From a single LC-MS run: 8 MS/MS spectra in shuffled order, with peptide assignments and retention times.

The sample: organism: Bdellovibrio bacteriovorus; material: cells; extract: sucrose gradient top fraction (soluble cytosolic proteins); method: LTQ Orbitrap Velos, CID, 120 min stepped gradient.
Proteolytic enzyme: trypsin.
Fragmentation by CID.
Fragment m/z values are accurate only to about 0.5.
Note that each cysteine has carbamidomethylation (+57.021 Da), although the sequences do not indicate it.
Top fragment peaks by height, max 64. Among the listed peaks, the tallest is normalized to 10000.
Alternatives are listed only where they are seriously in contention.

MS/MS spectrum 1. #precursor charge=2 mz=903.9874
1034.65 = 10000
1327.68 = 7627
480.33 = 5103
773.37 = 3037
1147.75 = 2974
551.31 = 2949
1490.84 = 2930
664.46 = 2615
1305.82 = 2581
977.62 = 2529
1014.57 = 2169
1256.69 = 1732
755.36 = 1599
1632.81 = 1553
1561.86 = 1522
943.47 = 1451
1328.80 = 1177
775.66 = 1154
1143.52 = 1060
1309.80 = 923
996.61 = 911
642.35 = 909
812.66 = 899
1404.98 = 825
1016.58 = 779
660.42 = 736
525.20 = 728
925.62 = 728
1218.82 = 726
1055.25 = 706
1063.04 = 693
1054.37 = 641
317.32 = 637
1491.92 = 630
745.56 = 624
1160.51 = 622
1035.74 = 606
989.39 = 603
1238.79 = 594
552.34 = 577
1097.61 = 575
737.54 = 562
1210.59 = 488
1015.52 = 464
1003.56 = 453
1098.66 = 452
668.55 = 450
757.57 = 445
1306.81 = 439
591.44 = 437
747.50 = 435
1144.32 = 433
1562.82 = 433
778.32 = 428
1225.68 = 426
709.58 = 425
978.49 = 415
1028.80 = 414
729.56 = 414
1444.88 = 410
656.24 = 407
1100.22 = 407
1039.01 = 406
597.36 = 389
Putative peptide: DSSLVSAIGLAELAYAAR (confidence 99%)
Fragment assignments: 1034.65 -> y10, 1327.68 -> b14, 480.33 -> y4, 773.37 -> b8, 1147.75 -> y11, 551.31 -> y5, 1490.84 -> b15, 664.46 -> y6, 1305.82 -> y13, 977.62 -> y9, 1014.57 -> b11, 1256.69 -> b13, 755.36 -> b8-H2O, 1632.81 -> b17, 1561.86 -> b16, 943.47 -> b10, 1328.80 -> b14 iso1, 1143.52 -> b12, 1309.80 -> b14-H2O, 996.61 -> b11-H2O, 642.35 -> b7-H2O, 1404.98 -> y14, 1016.58 -> y10-H2O, 660.42 -> b7, 925.62 -> b10-H2O, 1218.82 -> y12, 317.32 -> y3, 1491.92 -> b15 iso1, 745.56 -> a8, 1035.74 -> y10 iso1, 1238.79 -> b13-H2O, 552.34 -> y5 iso1, 1015.52 -> b11 iso1, 1306.81 -> y13 iso1, 1144.32 -> b12 iso1, 1562.82 -> b16 iso1, 978.49 -> y9 iso1
tR = 138.7 min

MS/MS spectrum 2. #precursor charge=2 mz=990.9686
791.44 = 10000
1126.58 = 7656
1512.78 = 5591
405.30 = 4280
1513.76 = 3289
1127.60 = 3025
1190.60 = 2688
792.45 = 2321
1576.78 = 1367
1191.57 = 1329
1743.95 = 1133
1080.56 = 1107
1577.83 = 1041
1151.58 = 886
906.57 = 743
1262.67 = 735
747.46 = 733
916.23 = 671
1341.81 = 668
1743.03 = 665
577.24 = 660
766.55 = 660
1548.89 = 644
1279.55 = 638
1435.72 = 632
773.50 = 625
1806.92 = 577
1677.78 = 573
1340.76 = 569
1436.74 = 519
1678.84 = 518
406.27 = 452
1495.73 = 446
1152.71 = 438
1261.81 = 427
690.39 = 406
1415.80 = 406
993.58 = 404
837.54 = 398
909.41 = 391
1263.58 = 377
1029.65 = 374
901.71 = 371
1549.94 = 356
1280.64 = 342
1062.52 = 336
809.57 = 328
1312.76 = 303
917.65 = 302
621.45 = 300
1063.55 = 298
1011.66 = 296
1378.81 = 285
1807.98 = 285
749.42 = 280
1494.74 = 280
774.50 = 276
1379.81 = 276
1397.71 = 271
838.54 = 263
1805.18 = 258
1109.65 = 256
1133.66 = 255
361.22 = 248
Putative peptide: M[Oxidation]RELGVQASSDTIGDTER (confidence 99%)
Fragment assignments: 791.44 -> y7, 405.30 -> y3, 1190.60 -> b11, 792.45 -> y7 iso1, 1576.78 -> b15, 1191.57 -> b11 iso1, 1080.56 -> y10, 1577.83 -> b15 iso1, 1151.58 -> y11, 906.57 -> y8, 1262.67 -> y12-NH3, 577.24 -> y5, 1548.89 -> y15, 1279.55 -> y12, 1435.72 -> y14, 773.50 -> y7-H2O, 1806.92 -> b17, 1436.74 -> y14 iso1, 406.27 -> y3 iso1, 1152.71 -> y11 iso1, 690.39 -> y6, 993.58 -> y9, 1263.58 -> y12-NH3 iso1, 1549.94 -> y15 iso1, 1280.64 -> y12 iso1, 1062.52 -> y10-H2O, 917.65 -> y17++, 1378.81 -> y13, 1807.98 -> b17 iso1, 1379.81 -> y13 iso1, 1133.66 -> y11-H2O
tR = 63.5 min

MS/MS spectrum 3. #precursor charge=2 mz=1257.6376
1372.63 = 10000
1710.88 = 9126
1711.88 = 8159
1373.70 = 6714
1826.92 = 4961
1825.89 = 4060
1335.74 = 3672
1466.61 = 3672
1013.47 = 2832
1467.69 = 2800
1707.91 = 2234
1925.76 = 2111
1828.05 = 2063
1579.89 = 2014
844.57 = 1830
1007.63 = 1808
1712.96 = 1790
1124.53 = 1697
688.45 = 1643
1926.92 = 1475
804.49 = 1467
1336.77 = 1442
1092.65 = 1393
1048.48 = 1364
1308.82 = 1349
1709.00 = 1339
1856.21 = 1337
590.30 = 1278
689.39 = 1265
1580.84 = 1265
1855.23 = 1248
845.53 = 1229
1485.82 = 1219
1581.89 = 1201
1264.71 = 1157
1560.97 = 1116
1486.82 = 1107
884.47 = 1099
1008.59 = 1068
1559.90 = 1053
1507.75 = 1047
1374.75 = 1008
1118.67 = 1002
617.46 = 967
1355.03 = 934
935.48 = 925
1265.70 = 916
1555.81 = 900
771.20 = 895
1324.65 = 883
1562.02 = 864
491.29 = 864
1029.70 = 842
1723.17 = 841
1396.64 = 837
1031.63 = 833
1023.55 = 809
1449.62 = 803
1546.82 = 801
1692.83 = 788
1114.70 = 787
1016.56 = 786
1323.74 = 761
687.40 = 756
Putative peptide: YDVIVVDPQLPYVELFNSTM[Oxidation]R (confidence 99%)
Fragment assignments: 1372.63 -> y11, 1710.88 -> y14, 1711.88 -> y14 iso1, 1373.70 -> y11 iso1, 1826.92 -> y15 iso1, 1825.89 -> y15, 1013.47 -> y8, 1124.53 -> b10-H2O, 804.49 -> b7, 590.30 -> b5, 689.39 -> b6, 1485.82 -> y12, 1486.82 -> y12 iso1, 884.47 -> y7, 1118.67 -> y19++, 491.29 -> b4, 1692.83 -> y14-H2O, 1114.70 -> a10
tR = 135.8 min

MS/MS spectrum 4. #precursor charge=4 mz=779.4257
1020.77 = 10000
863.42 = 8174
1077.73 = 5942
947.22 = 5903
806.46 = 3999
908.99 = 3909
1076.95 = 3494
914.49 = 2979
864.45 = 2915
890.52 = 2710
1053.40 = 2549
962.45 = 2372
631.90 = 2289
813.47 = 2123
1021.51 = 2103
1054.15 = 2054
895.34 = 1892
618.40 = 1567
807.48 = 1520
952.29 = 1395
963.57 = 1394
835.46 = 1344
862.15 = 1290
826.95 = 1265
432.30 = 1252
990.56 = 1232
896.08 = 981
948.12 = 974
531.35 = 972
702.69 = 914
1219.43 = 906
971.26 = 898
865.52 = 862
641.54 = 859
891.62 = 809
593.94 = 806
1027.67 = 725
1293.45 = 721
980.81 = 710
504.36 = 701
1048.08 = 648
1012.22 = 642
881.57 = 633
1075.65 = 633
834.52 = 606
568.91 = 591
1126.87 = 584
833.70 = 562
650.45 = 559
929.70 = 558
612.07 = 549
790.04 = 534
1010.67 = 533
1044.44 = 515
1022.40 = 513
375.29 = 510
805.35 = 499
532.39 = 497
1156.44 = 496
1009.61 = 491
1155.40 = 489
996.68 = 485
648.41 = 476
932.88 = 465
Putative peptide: KHPQQEFIQVDTTNILFIVGGAFVGLDK (confidence 99%)
Fragment assignments: 1020.77 -> b17++, 863.42 -> y9, 947.22 -> b16++, 806.46 -> y8, 1076.95 -> b18++, 914.49 -> b25+++, 864.45 -> y9 iso1, 890.52 -> b15++, 962.45 -> y10, 631.90 -> b16+++, 1054.15 -> y20++, 895.34 -> b7, 618.40 -> b10++, 807.48 -> y8 iso1, 963.57 -> y10 iso1, 862.15 -> b23+++, 432.30 -> y4, 531.35 -> y5, 1219.43 -> b22++, 881.57 -> b15-H2O++, 1075.65 -> y11, 568.91 -> b9++, 1126.87 -> b19++, 1155.40 -> b20++
tR = 138.4 min

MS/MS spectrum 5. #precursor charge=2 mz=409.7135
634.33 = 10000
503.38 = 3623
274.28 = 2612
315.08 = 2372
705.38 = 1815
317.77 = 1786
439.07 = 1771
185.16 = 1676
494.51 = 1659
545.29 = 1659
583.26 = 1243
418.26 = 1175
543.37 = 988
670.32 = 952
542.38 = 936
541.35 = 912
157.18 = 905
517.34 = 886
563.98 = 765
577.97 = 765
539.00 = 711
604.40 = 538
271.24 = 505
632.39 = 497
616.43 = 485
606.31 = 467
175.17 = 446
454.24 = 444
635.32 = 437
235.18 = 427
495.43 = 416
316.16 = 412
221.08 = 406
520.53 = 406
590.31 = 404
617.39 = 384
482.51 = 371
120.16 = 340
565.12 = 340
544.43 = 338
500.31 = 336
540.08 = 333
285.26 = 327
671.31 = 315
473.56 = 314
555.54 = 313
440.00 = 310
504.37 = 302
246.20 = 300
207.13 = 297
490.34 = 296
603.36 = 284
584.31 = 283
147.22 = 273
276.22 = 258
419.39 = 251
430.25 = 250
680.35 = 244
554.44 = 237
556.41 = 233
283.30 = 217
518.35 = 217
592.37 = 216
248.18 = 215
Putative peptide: LAMNDVR (confidence 99%)
Fragment assignments: 634.33 -> y5, 503.38 -> y4, 274.28 -> y2, 705.38 -> y6, 317.77 -> y5++, 185.16 -> b2, 545.29 -> b5, 157.18 -> a2 or y1-H2O, 175.17 -> y1, 635.32 -> y5 iso1, 504.37 -> y4 iso1, 430.25 -> b4
tR = 49.4 min

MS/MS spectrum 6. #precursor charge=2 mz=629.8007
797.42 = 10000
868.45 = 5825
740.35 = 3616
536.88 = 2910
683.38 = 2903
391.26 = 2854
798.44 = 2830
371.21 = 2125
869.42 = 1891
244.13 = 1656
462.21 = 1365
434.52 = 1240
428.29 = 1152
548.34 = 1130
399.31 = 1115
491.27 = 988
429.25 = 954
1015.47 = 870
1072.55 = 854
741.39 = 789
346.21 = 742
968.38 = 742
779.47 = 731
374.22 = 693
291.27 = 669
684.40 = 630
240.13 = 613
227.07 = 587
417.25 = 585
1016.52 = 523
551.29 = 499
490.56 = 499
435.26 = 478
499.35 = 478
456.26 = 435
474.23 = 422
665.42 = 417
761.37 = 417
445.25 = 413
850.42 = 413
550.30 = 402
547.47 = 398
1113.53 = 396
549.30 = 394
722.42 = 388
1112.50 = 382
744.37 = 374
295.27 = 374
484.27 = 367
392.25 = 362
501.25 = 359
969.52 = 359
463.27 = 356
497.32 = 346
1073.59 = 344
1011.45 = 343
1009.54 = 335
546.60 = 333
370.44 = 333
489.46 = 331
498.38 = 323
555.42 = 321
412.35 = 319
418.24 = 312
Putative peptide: WGFAGGPASHGSK (confidence 99%)
Fragment assignments: 797.42 -> y9, 868.45 -> y10, 740.35 -> y8, 536.88 -> y12++, 683.38 -> y7, 391.26 -> b3, 798.44 -> y9 iso1, 869.42 -> y10 iso1, 244.13 -> b2, 462.21 -> b4, 428.29 -> y4, 399.31 -> y9++, 491.27 -> a5, 1015.47 -> y11, 1072.55 -> y12, 741.39 -> y8 iso1, 968.38 -> b10, 779.47 -> y9-H2O, 291.27 -> y3, 684.40 -> y7 iso1, 1016.52 -> y11 iso1, 665.42 -> y7-H2O, 850.42 -> y10-H2O, 722.42 -> y8-H2O, 1112.50 -> b12, 744.37 -> b8, 392.25 -> b3 iso1, 501.25 -> b5-H2O, 969.52 -> b10 iso1, 463.27 -> b4 iso1, 497.32 -> y5-H2O, 1073.59 -> y12 iso1
tR = 52.5 min

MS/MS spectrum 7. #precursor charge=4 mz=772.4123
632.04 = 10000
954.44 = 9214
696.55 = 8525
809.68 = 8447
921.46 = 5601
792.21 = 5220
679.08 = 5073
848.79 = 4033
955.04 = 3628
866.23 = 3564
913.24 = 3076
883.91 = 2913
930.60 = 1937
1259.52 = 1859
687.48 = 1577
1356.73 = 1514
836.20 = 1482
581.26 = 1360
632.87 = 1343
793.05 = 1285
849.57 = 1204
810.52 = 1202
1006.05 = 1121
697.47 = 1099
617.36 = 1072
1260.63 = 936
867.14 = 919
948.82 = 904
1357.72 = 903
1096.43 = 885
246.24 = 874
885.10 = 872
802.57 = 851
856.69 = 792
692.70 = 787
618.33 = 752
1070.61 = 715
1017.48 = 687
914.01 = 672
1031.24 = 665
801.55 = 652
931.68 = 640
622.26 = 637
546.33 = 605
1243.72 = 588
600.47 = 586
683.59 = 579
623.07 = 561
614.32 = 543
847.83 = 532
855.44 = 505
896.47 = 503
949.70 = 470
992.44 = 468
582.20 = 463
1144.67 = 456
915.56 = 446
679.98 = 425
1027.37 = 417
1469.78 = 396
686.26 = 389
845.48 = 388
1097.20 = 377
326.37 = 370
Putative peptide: ILVIDDDKDSLEILLEPLRWEGYDAR (confidence 99%)
Fragment assignments: 632.04 -> y10++, 954.44 -> y24+++, 696.55 -> y11++, 809.68 -> y13++, 921.46 -> y23+++, 792.21 -> b14++, 679.08 -> b12++, 848.79 -> b15++, 866.23 -> y14++, 913.24 -> b16++, 930.60 -> y15++, 687.48 -> y17+++ or y11-H2O++, 1356.73 -> b12, 836.20 -> b21+++, 581.26 -> y5, 1357.72 -> b12 iso1, 1096.43 -> b19++ or b10-H2O, 246.24 -> y2, 614.32 -> b11++, 896.47 -> y7, 582.20 -> y5 iso1, 1027.37 -> b9, 1469.78 -> b13, 326.37 -> b3
tR = 134.9 min

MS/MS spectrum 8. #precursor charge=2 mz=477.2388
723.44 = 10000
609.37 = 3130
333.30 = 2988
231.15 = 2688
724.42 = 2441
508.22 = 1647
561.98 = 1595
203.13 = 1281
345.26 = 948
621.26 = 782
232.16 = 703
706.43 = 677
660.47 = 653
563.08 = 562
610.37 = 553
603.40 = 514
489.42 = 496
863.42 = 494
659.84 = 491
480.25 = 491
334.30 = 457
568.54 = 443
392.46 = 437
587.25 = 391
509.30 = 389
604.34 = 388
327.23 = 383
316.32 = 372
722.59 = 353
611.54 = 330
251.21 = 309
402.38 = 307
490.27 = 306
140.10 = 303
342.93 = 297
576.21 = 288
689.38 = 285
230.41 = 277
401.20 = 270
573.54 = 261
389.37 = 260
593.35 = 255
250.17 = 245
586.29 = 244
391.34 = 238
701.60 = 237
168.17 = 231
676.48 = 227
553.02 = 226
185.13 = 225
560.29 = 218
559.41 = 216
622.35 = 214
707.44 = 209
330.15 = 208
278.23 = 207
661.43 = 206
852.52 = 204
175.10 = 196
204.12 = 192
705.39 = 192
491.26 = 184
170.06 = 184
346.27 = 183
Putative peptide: TENYITGR (confidence 99%)
Fragment assignments: 723.44 -> y6, 609.37 -> y5, 333.30 -> y3, 231.15 -> b2, 724.42 -> y6 iso1, 508.22 -> b4, 203.13 -> a2, 345.26 -> b3, 621.26 -> b5, 232.16 -> y2, 706.43 -> y6-NH3, 610.37 -> y5 iso1, 603.40 -> b5-H2O, 480.25 -> a4, 509.30 -> b4 iso1, 327.23 -> b3-H2O, 593.35 -> a5, 622.35 -> b5 iso1, 707.44 -> y6-NH3 iso1, 852.52 -> y7, 175.10 -> y1
tR = 47.6 min